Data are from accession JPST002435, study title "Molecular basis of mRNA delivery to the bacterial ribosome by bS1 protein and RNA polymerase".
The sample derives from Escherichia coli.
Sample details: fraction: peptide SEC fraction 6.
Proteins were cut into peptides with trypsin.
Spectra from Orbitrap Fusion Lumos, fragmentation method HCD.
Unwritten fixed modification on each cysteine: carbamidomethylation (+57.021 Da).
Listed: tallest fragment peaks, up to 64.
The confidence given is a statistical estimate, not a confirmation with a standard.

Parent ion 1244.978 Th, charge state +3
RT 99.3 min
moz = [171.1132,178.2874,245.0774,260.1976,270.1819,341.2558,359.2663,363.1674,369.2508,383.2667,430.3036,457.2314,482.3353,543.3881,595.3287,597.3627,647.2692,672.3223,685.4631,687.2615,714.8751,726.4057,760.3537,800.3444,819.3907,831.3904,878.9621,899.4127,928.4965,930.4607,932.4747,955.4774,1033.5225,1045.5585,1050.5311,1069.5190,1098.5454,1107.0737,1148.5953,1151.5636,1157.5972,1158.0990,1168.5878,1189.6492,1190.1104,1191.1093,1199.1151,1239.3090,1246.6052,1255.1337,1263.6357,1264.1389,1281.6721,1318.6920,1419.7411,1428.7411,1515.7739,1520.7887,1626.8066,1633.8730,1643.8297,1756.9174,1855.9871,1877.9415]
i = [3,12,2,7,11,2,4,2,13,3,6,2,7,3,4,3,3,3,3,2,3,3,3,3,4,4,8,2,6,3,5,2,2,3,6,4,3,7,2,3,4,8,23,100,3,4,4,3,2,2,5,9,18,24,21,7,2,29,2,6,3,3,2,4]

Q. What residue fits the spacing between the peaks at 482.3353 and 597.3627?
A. A residue mass of 115.0269, that of aspartate (D), matches the observed gap of 115.0274.

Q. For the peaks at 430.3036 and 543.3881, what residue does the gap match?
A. Delta = 113.0845; match: leucine or isoleucine (L/I) (residue mass 113.0841).

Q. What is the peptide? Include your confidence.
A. AVVVIDENDNVIFSQLVDEITTEPDYEAALAVLK
How sure: confident
Close rivals: none

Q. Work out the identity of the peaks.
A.
1189.6492 y11
1520.7887 y14
1318.6920 y12
1168.5878 b11
1419.7411 y13
1281.6721 b12
369.2508 b4
270.1819 b3
482.3353 b5
1428.7411 b13
260.1976 y2
430.3036 y4
1633.8730 y15
1877.9415 y17
359.2663 y3
1069.5190 b10
595.3287 y11^2
726.4057 b7
1151.5636 b11-NH3
543.3881 y5
647.2692 int PDYEAA
171.1132 b2
597.3627 b6
1239.3090 parent-NH3^3
1643.8297 b15
1045.5585 y19^2
685.4631 y7
1756.9174 b16
1626.8066 b15-NH3
363.1674 int FSQ
955.4774 b9
1855.9871 b17
1515.7739 b14
341.2558 y3-H2O
245.0774 int DE
457.2314 int VIDE

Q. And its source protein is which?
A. Thiol peroxidase (tpx, P0A864), residues 134 to 167.

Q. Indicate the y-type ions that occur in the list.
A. y2, y3, y4, y5, y7, y11, y12, y13, y14, y15, y17 and y19.

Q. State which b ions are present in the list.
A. b2, b3, b4, b5, b6, b7, b9, b10, b11, b12, b13, b14, b15, b16 and b17.